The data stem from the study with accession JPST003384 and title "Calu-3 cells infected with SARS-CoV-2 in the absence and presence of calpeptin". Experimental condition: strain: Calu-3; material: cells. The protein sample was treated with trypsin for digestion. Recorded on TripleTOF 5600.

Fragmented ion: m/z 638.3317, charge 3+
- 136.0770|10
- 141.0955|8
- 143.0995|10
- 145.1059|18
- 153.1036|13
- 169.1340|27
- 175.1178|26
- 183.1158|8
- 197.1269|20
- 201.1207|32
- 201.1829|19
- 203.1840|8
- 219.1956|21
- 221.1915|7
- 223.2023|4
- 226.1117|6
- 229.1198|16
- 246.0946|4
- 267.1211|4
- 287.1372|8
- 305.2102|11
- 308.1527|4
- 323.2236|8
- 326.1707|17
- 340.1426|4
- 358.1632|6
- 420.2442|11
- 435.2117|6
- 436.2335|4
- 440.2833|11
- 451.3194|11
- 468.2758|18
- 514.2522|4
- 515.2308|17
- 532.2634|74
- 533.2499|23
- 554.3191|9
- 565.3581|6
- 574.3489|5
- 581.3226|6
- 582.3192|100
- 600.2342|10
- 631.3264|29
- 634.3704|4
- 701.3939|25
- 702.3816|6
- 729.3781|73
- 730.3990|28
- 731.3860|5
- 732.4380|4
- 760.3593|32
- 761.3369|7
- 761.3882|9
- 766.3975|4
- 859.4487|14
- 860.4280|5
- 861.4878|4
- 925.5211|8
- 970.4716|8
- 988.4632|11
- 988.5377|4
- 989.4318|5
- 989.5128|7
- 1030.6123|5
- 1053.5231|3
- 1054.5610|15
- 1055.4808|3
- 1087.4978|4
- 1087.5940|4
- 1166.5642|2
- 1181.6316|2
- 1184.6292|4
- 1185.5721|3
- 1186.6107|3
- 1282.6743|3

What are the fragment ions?
y1 175.1178
y4 532.2634
y5 631.3264
y6 760.3593
y7 859.4487
y8 988.4632
b1 468.2758
b2 582.3192
b3 729.3781
b5 925.5211
b6 1054.5610
b8 1282.6743
y2-17 287.1372
y4-18 514.2522
y4-17 515.2308
y8-18 970.4716
y10-18 1166.5642
a1 440.2833
a2 554.3191
a3 701.3939
PV-28 internal 169.1340
PV internal 197.1269
VE internal 229.1198
PVE internal 326.1707
EVE internal 358.1632
immonium Y 136.0770

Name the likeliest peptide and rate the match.
1. [+304.2054]-YNFPVEVEVPMER	high

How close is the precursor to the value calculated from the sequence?
Expected m/z 638.3309; deviation +1.3 ppm.

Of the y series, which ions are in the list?
y1, y4, y5, y6, y7 and y8.

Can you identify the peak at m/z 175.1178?
At m/z 175.1178: y1, corresponding to the last residue (R), charge 1+.